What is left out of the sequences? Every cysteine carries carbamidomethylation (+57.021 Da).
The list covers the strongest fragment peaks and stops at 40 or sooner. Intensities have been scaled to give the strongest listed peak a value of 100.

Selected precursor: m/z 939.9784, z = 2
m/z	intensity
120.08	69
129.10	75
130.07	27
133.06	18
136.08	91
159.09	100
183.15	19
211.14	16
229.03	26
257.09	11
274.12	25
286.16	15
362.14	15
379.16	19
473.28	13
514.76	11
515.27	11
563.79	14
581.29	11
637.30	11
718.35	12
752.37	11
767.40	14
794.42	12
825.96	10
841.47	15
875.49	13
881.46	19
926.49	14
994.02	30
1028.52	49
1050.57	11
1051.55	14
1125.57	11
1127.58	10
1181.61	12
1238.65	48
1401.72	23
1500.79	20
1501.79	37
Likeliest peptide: KYSQFINFPIYVWSS [0.98]
Theoretical neutral mass: 1877.9352 Da
Protein: Endoplasmin (HSP90B1, P14625)
Protein positions: 270-284
Peak identities: 120.08: imm F, 136.08: imm Y, 159.09: imm W, 183.15: internal-PI-28, 211.14: internal-PI, 274.12: internal-WS, 286.16: internal-VW, 379.16: y3, 473.28: internal-PIYV, 514.76: b8^2, 515.27: b8^2 isotope, 637.30: b5-17, 767.40: b6, 881.46: b7, 1028.52: b8, 1125.57: b9, 1238.65: b10, 1401.72: b11, 1500.79: b12

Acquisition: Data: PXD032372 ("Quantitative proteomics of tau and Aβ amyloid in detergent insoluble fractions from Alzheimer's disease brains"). Sampled organism(s): Homo sapiens. Sample conditions: material: frontal cortex; clinical group: Alzheimer's disease. Digested with Lys-N. These are HCD spectra acquired on Orbitrap Eclipse.